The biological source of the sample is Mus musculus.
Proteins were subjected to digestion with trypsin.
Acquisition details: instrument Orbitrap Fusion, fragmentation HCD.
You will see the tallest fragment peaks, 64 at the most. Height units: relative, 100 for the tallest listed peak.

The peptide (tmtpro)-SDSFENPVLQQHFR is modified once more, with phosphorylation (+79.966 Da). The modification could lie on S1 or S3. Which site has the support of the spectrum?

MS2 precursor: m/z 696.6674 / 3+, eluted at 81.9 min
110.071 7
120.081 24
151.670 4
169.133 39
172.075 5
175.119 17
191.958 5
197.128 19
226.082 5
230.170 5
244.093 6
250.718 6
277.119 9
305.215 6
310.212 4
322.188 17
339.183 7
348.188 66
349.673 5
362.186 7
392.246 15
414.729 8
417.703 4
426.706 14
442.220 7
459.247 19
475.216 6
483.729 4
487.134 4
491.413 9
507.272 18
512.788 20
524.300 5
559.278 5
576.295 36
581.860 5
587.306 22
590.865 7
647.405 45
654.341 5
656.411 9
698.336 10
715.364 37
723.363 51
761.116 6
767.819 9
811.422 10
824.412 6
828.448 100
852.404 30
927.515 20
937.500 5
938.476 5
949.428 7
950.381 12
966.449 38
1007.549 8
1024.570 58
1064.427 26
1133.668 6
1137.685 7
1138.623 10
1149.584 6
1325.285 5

S3 is the modified position, so the peptide reads (tmtpro)-SDS(ph)FENPVLQQHFR. There is a fit between b1 at 392.246 and b2 at 507.272 and S3, and none between b1 at 392.246 and b2 at 507.272 and S1.

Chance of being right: 99%
Peak identities:
110.071 imm H
120.081 imm F
169.133 internal PV-CO
175.119 y1
197.128 internal PV
226.082 internal EN-H2O
244.093 internal EN
277.119 internal FE
305.215 intact tag
310.212 internal PVL
322.188 y2
349.673 y5-NH3²⁺
392.246 b1
414.729 y6²⁺
442.220 y3-NH3
459.247 y3
507.272 b2
512.788 y8²⁺
576.295 b3-H3PO4
587.306 y4
698.336 y5-NH3
715.364 y5
723.363 b4-H3PO4
811.422 y6-NH3
828.448 y6
852.404 b5-H3PO4
927.515 y7
950.381 b5
966.449 b6-H3PO4
1007.549 y8-NH3
1024.570 y8
1064.427 b6
1138.623 y9